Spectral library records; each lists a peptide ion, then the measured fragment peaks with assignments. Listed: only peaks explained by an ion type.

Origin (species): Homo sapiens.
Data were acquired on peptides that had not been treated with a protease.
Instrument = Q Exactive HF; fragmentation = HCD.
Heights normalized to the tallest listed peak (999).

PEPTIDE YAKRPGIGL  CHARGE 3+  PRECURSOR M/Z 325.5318
70.066;78 "P immonium", 84.082;51 "K-NH3 immonium", 86.097;999 "L/I immonium", 132.102;267 "y1", 136.076;910 "Y immonium", 155.082;24 "internal PG"
171.113;20 "y2-H2O", 189.124;124 "y2", 207.113;325 "a2", 235.108;125 "b2", 337.193;37 "b6(2+)", 393.736;36 "b7(2+)"
406.262;33 "y8(2+)", 422.246;157 "b8(2+)", 673.379;58 "b6"
Match confidence: firm

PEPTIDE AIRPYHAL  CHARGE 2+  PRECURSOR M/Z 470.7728
70.066;193 "P immonium", 86.097;203 "L/I immonium", 110.072;727 "H immonium", 112.087;25 "R-NH3 immonium", 132.102;171 "y1", 136.076;24 "Y immonium"
157.134;160 "a2", 185.129;65 "b2", 203.140;220 "y2", 209.103;54 "internal HA", 340.199;61 "y3", 341.230;118 "b3"
369.707;999 "b6(2+)", 378.711;31 "y6(2+)", 405.225;252 "b7(2+)", 573.351;178 "a5", 600.314;34 "y5", 601.347;589 "b5"
710.412;66 "a6", 738.406;185 "b6", 756.414;26 "y6"
Match confidence: good

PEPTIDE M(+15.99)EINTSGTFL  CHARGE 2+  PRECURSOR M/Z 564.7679
84.045;24 "E-H2O immonium", 86.097;389 "L/I immonium", 102.056;40 "E immonium", 120.081;999 "F immonium", 132.102;221 "y1", 141.066;21 "internal GT-H2O"
159.076;17 "internal GT", 215.139;30 "internal EI-CO", 221.129;53 "internal TF-CO", 228.099;20 "internal TSG-H2O", 228.135;20 "internal IN", 243.134;24 "internal EI"
246.108;21 "internal TSG", 249.090;35 "a2", 249.124;34 "internal TF", 277.086;98 "b2", 279.171;218 "y2", 390.169;110 "b3"
476.216;44 "a4", 504.213;42 "b4", 605.260;43 "b5", 731.309;21 "b7-H2O", 832.350;69 "b8-H2O"
Match confidence: firm